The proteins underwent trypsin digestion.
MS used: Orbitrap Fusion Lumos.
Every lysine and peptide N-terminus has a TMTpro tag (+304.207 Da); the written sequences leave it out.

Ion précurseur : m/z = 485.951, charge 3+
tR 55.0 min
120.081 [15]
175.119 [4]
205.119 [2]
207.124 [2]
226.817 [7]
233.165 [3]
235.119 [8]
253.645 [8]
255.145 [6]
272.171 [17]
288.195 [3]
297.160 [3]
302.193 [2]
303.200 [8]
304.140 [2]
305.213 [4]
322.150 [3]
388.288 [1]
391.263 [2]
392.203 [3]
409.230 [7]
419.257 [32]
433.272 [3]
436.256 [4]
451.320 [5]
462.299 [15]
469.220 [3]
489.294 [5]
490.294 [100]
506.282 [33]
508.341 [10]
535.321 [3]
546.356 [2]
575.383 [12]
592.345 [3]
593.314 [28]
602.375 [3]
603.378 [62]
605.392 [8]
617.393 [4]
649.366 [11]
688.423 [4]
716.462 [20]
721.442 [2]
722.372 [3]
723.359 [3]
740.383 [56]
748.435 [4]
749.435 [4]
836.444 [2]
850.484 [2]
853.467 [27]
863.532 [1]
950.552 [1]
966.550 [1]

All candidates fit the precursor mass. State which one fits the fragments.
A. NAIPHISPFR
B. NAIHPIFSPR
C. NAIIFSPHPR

Answer: C

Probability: 99%
Assignments:
120.08,imm(F)
175.12,y1
205.12,y3++
207.12,int PH-CO
235.12,int PH
253.65,y4++
255.15,y2-NH3
272.17,y2
297.16,y5++
304.14,int SPH-H2O
305.21,whole tag
322.15,int SPH
391.26,a1
392.20,y3-NH3
409.23,y3
419.26,b1
462.30,a2
469.22,int FSPH
490.29,b2
506.28,y4
575.38,a3
593.31,y5
603.38,b3
716.46,b4
722.37,y6-H2O
723.36,y6-NH3
740.38,y6
836.44,y7-NH3
853.47,y7
863.53,b5
966.55,y8
Likely interfering peptide: MVGGVTPGK, charge 3, m/z 485.29; its peaks: y1 451.32, y2 508.34, b2 535.32, b3 592.35, y3 605.39, b4 649.37, b5 748.44